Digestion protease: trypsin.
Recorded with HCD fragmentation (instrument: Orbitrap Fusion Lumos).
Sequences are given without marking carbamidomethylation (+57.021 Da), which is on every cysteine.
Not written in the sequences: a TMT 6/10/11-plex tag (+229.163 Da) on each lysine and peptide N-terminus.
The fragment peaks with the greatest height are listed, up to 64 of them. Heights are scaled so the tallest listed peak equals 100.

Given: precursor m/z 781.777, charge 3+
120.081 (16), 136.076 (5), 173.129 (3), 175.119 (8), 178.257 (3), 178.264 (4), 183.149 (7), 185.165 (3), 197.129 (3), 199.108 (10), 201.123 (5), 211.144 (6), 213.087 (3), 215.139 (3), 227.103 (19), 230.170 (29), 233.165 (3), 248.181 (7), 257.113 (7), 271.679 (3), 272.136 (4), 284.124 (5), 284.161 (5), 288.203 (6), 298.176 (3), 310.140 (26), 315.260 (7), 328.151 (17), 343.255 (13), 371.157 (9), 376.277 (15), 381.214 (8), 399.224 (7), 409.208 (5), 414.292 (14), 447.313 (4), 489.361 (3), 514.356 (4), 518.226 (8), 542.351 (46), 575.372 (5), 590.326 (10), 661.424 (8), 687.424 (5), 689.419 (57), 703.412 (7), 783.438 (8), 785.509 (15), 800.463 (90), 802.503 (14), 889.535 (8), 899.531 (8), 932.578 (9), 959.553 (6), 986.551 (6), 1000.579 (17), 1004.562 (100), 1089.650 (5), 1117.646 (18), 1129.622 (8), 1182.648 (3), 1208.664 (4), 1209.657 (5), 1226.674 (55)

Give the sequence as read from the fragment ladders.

Taking the precursor at m/z 781.777 with its charge of 3+, we get a neutral mass of 2342.309 Da.

The y ions, taken from the C-terminus, build up from water plus a proton (19.018):
y1 175.119: +156.101 = R
y? 590.326: +415.207 = a gap, not read here
y? 703.412: +113.086 = L/I
y? 800.463: +97.051 = P
y? 899.531: +99.068 = V
y? 1000.579: +101.048 = T
y? 1129.622: +129.043 = E
y? 1226.674: +97.052 = P
Step from the final y ion to the whole peptide (MH+): 1116.64 = a gap, not read here

b-ion series, N-terminus onward, starting at 1.007 (a proton):
b1 343.255: +342.248 = L/I with the terminal +229.16
b2 414.292: +71.037 = A
b3 542.351: +128.059 = Q
b4 689.419: +147.068 = F
b5 802.503: +113.084 = L/I
b6 889.535: +87.032 = S
b7 1004.562: +115.027 = D
b8 1117.646: +113.084 = L/I

What the steps support is LAQFLSDLPETVPL[415.207 Da]R; they leave the rest open. Mass does not tell L from I, so L stands for either.

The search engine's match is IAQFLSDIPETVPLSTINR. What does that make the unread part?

The gap of 415.207 is STIN, calculated 415.207.
Whole peptide: calculated 2342.305 Da, measured 2342.309.

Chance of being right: 99%
Explained peaks: 175.119: y1 | 590.326: y5 | 703.412: y6 | 800.463: y7 | 899.531: y8 | 1000.579: y9 | 1129.622: y10 | 1226.674: y11 | 343.255: b1 | 414.292: b2 | 542.351: b3 | 689.419: b4 | 802.503: b5 | 889.535: b6 | 1004.562: b7 | 1117.646: b8 | 272.136: y2-NH3 | 783.438: y7-NH3 | 1208.664: y11-H2O | 1209.657: y11-NH3 | 986.551: b7-H2O | 315.260: a1 | 514.356: a3 | 661.424: a4 | 1089.650: a8 | 173.129: int. LS-CO | 183.149: int. IP-CO | 197.129: int. VP | 199.108: int. PE-CO | 201.123: int. LS | 211.144: int. IP | 215.139: int. TI | 227.103: int. PE | 298.176: int. TVP | 310.140: int. PET-H2O | 328.151: int. PET | 399.224: int. PLST | 120.081: immonium F | 230.170: whole tag